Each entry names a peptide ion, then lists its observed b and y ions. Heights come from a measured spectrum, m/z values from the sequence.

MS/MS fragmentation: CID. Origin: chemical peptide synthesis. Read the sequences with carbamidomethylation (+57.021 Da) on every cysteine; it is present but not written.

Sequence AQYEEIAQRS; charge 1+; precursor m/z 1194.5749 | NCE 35
[390.210,2](y3) [461.247,4](y4) [492.209,2](b4) [574.331,44](y5) [621.251,12](b5) [703.373,61](y6)
[734.336,13](b6) [805.373,14](b7) [832.416,7](y7) [933.431,7](b8) [995.479,17](y8) [1089.532,100](b9)
[1123.538,2](y9)

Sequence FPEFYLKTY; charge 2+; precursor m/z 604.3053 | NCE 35
[182.081,5](y1) [245.128,12](b2) [283.129,28](y2) [344.189,1](y5²⁺) [374.171,19](b3) [411.224,23](y3)
[513.768,19](b8²⁺) [521.239,7](b4) [524.308,14](y4) [530.771,100](y8²⁺) [684.303,9](b5) [687.371,25](y5)
[797.387,24](b6) [834.440,27](y6) [925.482,48](b7) [963.482,26](y7) [1026.530,8](b8) [1060.535,7](y8)

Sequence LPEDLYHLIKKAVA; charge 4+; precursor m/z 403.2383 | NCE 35
[385.913,6](y10³⁺) [434.714,2](b7²⁺) [440.292,3](y8²⁺) [455.214,2](b4) [467.270,1](y12³⁺) [499.621,100](y13³⁺)
[507.633,2](b13³⁺) [521.824,2](y9²⁺) [635.880,1](y11²⁺)

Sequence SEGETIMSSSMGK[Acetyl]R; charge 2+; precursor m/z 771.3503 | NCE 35
[274.103,2](b3) [345.224,6](y2) [402.246,21](y3) [403.146,11](b4) [504.194,6](b5) [519.757,2](y9²⁺)
[533.286,20](y4) [617.278,22](b6) [620.318,26](y5) [634.802,2](y11²⁺) [663.313,19](y12²⁺) [684.294,1](b13²⁺)
[707.350,42](y6) [727.834,4](y13²⁺) [748.318,25](b7) [794.383,72](y7) [835.350,8](b8) [922.382,9](b9)
[925.423,100](y8) [1009.414,6](b10) [1038.507,25](y9) [1139.555,27](y10) [1140.455,10](b11) [1197.476,4](b12)
[1268.597,1](y11) [1325.619,4](y12) [1367.582,11](b13)

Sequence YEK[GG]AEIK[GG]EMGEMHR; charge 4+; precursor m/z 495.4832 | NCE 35
[156.593,1](y2²⁺) [175.119,3](y1) [222.113,5](y3²⁺) [254.112,1](y6³⁺) [286.634,1](y4²⁺) [293.113,13](b2)
[297.127,1](y7³⁺) [303.648,2](b4²⁺) [312.178,7](y2) [315.145,6](y5²⁺) [364.189,2](b7³⁺) [368.169,3](b5²⁺)
[377.839,12](y8³⁺) [380.665,11](y6²⁺) [407.203,1](b8³⁺) [415.534,21](y9³⁺) [424.711,2](b6²⁺) [443.218,15](y3)
[445.186,13](y7²⁺) [450.883,4](b9³⁺) [458.548,8](y10³⁺) [469.891,6](b10³⁺) [512.905,1](b11³⁺) [535.251,6](b3)
[545.780,6](b7²⁺) [556.585,17](b12³⁺) [562.940,100](y12³⁺) [566.255,26](y8²⁺) [572.261,6](y4) [602.271,3](b13³⁺)
[606.288,13](b4) [610.301,2](b8²⁺) [622.797,30](y9²⁺) [629.282,14](y5) [675.822,1](b9²⁺) [687.319,8](y10²⁺)
[704.332,2](b10²⁺) [722.837,5](y11²⁺) [735.331,9](b5) [760.323,5](y6) [768.854,5](b11²⁺) [848.415,4](b6)
[889.365,1](y7)

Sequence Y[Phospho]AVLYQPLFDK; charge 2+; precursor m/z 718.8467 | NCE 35
[262.140,5](y2) [315.074,21](b2) [409.208,9](y3) [414.142,59](b3) [522.292,1](y4) [527.227,39](b4)
[561.813,9](y9²⁺) [619.345,75](y5) [690.290,56](b5) [747.404,64](y6) [818.348,43](b6) [910.467,100](y7)
[1023.551,90](y8) [1028.485,9](b8) [1122.619,12](y9) [1175.554,13](b9) [1290.581,3](b10)

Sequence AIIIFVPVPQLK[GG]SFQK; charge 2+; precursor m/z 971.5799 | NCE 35
[298.213,2](b3) [411.297,3](b4) [509.272,2](y4) [545.306,5](y8²⁺) [558.365,9](b5) [643.367,5](y10²⁺)
[657.433,16](b6) [692.901,4](y11²⁺) [751.410,3](y5) [754.486,3](b7) [766.435,3](y12²⁺) [822.977,4](y13²⁺)
[853.555,3](b8) [864.494,2](y6) [879.519,3](y14²⁺) [1089.605,18](y8) [1188.674,6](y9) [1285.726,100](y10)
[1384.795,11](y11) [1433.888,1](b12) [1531.863,6](y12)

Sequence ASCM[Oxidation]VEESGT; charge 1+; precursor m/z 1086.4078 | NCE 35
[466.142,9](b4) [522.204,2](y5) [565.211,35](b5) [621.273,5](y6) [694.253,42](b6) [768.308,5](y7)
[823.296,93](b7) [910.328,100](b8) [928.339,16](y8) [967.350,76](b9) [1015.371,1](y9)

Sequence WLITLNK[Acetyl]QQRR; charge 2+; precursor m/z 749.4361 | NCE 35
[300.171,17](b2) [331.220,2](y2) [379.225,4](y5²⁺) [413.255,9](b3) [436.246,2](y6²⁺) [456.271,2](b7²⁺)
[459.279,2](y3) [492.789,6](y7²⁺) [514.302,6](b4) [520.300,3](b8²⁺) [543.312,12](y8²⁺) [584.330,4](b9²⁺)
[587.337,4](y4) [599.854,14](y9²⁺) [627.386,11](b5) [656.396,13](y10²⁺) [662.380,6](b10²⁺) [741.429,100](b6)
[871.486,5](y6) [911.535,9](b7) [984.570,3](y7) [1039.594,2](b8) [1085.617,10](y8) [1167.652,2](b9)
[1198.702,3](y9) [1323.753,26](b10)

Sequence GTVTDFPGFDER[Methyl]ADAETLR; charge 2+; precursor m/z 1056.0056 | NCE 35
[389.251,4](y3) [518.293,1](y4) [537.781,12](y9²⁺) [589.330,25](y5) [621.288,1](b6) [697.339,5](y12²⁺)
[704.357,2](y6) [745.865,6](y13²⁺) [775.394,4](y7) [819.400,100](y14²⁺) [876.913,3](y15²⁺) [927.437,2](y16²⁺)
[945.511,3](y8) [1027.495,3](y18²⁺) [1037.457,7](b10) [1074.554,15](y9) [1336.649,1](y11) [1490.723,1](y13)
[1522.681,22](b14) [1722.761,3](b16) [1936.892,1](b18)

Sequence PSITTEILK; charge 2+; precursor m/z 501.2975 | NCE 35
[147.113,3](y1) [185.092,19](b2) [260.197,7](y2) [298.176,9](b3) [373.281,10](y3) [399.224,7](b4)
[409.255,2](y7²⁺) [603.371,30](y5) [629.314,6](b6) [704.419,100](y6) [742.398,8](b7) [817.503,87](y7)
[855.482,5](b8) [904.535,63](y8)